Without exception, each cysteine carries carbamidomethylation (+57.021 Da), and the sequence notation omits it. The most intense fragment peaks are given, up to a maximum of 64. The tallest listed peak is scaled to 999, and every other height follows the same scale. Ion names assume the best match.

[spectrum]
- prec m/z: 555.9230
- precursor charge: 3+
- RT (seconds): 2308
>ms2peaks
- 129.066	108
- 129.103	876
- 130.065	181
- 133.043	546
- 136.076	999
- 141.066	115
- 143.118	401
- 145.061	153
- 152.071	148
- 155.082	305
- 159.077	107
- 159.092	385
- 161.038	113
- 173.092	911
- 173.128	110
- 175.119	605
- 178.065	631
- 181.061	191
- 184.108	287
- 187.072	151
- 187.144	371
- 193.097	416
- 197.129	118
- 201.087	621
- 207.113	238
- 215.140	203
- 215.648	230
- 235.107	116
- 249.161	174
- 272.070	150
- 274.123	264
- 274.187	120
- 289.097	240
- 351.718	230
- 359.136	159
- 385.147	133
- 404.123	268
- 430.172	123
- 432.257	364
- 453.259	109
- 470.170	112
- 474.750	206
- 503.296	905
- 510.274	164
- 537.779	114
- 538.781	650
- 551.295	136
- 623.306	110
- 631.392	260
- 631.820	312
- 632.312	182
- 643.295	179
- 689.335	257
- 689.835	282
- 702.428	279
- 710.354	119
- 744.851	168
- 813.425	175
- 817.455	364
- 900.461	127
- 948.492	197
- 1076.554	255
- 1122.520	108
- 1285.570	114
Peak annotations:
- 175.12: y1 +R
- 432.26: y4 +GSL
- 503.30: y5 +A
- 631.39: y6 +K
- 702.43: y7 +A
- 351.72: y7 2+
- 817.46: y8 +D
- 948.49: y9 +M
- 474.75: y9 2+
- 510.27: y10 2+ +A
- 1076.55: y11 +G
- 538.78: y11 2+
- 631.82: y12 2+ +W
- 689.34: y13 2+ +D
- 289.10: b2 +CQ
- 404.12: b3 +D
- 623.31: y12-NH3 2+
- 744.85: y14-NH3 2+
- 272.07: b2-NH3
- 133.04: a1
- 359.14: internal-DWG
- 430.17: internal-QDW
- 159.09: Imm-W
- 689.84: y13 2+ 13C
Peptide: CQDWGAMDAKAGSLR (prob. 0.99)
Modifications: only the fixed ones; Elemental formula: C68H108N22O23S2; Precursor mass error: +4.4 ppm; Explained intensity: 42%; Backbone bonds with an ion: 11 of 14; Protein: Gamma-crystallin C (CRYGC, P07315); Protein positions: 154-168; Species: Homo sapiens; Precursor neutral mass: 1664.747 Da

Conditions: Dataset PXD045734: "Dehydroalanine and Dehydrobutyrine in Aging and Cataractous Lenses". Organism of origin: Homo sapiens. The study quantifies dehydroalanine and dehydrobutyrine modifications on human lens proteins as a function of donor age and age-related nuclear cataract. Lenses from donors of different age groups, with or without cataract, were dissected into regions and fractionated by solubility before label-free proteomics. enzyme=trypsin. Data were collected with HCD fragmentation on Q Exactive.